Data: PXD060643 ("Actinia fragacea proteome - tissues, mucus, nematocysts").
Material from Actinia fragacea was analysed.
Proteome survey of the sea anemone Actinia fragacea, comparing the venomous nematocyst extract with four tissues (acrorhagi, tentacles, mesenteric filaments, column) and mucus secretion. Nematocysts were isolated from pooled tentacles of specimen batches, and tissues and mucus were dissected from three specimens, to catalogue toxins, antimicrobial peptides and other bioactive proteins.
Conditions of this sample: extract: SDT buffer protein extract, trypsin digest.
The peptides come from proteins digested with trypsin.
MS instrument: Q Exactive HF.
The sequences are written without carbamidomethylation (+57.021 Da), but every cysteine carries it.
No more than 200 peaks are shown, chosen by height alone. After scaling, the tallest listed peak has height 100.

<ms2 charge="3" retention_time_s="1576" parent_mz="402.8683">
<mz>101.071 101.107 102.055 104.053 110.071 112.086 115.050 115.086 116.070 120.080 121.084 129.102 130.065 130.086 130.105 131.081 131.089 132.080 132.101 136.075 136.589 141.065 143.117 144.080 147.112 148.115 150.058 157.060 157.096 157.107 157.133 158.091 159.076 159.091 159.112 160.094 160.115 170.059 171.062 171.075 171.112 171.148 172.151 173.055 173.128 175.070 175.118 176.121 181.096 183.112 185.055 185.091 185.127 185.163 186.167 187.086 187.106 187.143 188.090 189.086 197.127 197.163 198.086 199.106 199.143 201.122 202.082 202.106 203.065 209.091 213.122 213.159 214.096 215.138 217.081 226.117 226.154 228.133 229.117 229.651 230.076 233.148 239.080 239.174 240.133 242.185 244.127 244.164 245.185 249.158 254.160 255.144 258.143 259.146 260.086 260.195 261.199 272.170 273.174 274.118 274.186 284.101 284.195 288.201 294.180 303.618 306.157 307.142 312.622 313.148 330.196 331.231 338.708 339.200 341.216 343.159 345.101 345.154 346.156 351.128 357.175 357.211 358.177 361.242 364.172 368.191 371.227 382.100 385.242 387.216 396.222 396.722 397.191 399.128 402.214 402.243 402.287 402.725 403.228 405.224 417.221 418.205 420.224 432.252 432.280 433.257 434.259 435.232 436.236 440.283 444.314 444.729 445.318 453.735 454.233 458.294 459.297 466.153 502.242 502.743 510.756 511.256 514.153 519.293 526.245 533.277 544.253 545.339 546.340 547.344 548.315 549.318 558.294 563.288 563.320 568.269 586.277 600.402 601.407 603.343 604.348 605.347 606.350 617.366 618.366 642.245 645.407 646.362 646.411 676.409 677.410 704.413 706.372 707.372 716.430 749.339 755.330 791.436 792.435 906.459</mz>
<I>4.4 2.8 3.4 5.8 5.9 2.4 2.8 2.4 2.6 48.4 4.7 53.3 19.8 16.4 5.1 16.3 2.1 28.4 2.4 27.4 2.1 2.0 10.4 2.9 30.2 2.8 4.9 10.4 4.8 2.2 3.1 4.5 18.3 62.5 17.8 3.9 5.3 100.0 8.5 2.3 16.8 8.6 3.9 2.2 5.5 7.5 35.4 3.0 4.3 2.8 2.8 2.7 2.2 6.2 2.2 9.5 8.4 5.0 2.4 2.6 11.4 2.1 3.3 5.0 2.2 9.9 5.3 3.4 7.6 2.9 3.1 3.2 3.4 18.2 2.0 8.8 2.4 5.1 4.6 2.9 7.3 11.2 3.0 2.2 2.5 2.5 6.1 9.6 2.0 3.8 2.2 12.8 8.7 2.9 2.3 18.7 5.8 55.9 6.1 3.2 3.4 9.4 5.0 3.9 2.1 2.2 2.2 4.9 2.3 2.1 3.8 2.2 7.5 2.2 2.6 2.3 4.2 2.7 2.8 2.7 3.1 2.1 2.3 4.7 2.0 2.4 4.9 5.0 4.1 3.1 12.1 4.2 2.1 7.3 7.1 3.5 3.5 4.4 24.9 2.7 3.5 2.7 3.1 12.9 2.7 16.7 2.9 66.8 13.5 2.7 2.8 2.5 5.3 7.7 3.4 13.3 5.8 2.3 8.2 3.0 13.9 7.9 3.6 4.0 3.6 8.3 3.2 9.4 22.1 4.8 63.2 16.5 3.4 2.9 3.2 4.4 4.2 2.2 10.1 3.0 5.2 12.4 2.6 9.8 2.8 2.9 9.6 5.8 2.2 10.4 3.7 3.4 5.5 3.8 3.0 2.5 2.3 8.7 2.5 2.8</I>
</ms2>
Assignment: WNDDKLYPR, 0.99
Formula: C55H79N15O16
Theoretical neutral mass: 1205.5829 Da
Mass error: +0.1 ppm
Backbone bonds with an ion: 8 of 8
Measured neutral mass: 1205.583 Da
Stretches of unproven order: none
Explained peaks: 101.107: imm. K; 112.086: imm. R-NH3; 136.075: imm. Y; 136.589: y2++; 157.107: y1-H2O+; 158.091: y1-NH3+; 159.091: imm. W; 160.094: imm. W isotope; 175.118: y1+; 176.121: y1+ isotope; 254.160: y2-H2O+; 255.144: y2-NH3+; 272.170: y2+; 273.174: y2+ isotope; 284.101: b2-NH3+; 330.196: y5-NH3++; 338.708: y5++; 345.101: internal NDD; 357.211: internal DKL; 387.216: y6-H2O++; 396.222: y6++; 396.722: y6++ isotope; 397.191: precursor-NH3+++; 399.128: b3-NH3+; 417.221: y3-H2O+; 418.205: y3-NH3+; 435.232: y3+; 436.236: y3+ isotope; 444.729: y7-H2O++; 453.735: y7++; 454.233: y7++ isotope; 502.242: y8-NH3++; 502.743: y8-NH3++ isotope; 510.756: y8++; 511.256: y8++ isotope; 514.153: b4-NH3+; 548.315: y4+; 549.318: y4+ isotope; 642.245: b5-NH3+; 676.409: y5+; 677.410: y5+ isotope; 755.330: b6-NH3+; 791.436: y6+; 792.435: y6+ isotope; 906.459: y7+